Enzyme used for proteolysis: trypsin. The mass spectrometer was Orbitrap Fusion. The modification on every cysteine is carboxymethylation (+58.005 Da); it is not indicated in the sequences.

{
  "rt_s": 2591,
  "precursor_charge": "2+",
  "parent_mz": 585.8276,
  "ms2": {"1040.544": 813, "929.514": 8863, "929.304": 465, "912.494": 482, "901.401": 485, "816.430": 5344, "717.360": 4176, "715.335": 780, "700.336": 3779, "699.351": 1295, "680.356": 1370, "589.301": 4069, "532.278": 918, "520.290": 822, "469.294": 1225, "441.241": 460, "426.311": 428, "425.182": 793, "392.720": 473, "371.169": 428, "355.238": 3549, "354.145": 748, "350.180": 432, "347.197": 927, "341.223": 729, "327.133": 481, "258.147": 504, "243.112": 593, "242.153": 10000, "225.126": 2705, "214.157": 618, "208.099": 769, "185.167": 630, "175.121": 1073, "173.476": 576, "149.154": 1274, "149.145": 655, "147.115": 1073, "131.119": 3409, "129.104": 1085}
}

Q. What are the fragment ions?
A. 147.115 = y(1), 347.197 = y(3), 532.278 = y(5), 589.301 = y(6), 717.360 = y(7), 816.430 = y(8), 929.514 = y(9), 242.153 = b(2), 355.238 = b(3), 129.104 = y(1)-18, 258.147 = y(2)-18, 699.351 = y(7)-18, 700.336 = y(7)-17, 350.180 = y(7)-18^2, 912.494 = y(9)-17, 1040.544 = y(10)-17, 520.290 = y(10)-18^2, 225.126 = b(2)-17, 214.157 = a(2), 243.112 = internal-QGG, 341.223 = internal-QLV, 371.169 = internal-QGGQ

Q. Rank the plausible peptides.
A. LQLVQGGQAEK (prob. 99%)

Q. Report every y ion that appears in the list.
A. y1, y3, y5, y6, y7, y8 and y9.

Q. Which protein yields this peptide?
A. Phenylalanine--tRNA ligase alpha subunit (FARSA, A0A8D1XVD5), residues 140 to 150 (shared; other genes: 4).

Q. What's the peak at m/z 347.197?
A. m/z: 347.197 | Ion: y(3) | Description: the last 3 residues (AEK), charge 1+

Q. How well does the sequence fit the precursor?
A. Referenced to the computed m/z of 585.8275, the error is +0.2 ppm.